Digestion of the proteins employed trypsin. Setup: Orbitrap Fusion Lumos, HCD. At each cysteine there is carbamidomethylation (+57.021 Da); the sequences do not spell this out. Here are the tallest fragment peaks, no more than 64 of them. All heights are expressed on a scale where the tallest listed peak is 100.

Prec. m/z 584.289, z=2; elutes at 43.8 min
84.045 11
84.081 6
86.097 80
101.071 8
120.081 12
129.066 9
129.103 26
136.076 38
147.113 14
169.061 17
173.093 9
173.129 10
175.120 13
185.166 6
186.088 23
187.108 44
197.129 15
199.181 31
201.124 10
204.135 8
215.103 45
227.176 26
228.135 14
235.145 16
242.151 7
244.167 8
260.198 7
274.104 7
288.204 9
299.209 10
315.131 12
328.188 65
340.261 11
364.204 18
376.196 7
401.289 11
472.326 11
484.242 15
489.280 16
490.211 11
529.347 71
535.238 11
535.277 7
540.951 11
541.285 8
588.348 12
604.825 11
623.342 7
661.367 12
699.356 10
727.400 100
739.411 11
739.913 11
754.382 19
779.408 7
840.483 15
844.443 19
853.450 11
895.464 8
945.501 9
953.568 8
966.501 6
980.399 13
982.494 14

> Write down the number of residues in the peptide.
Residue count: 10.

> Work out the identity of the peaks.
mz,ion
84.045,imm E-H2O
84.081,imm K-NH3
86.097,imm L/I
101.071,imm Q
120.081,imm F
129.103,y1-H2O
147.113,y1
169.061,b2-NH3
186.088,b2
260.198,y2
315.131,b3
623.342,y5
754.382,y6
853.450,y7
982.494,y8

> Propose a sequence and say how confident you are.
1. GQEVMESFLK	0.99
Apparently also in the isolation window: DVIIPGSELPK, 2+, precursor 584.33. Ions: b2 215.103, y2 244.167, b3 328.188, y7 727.400, y8 840.483, y9 953.568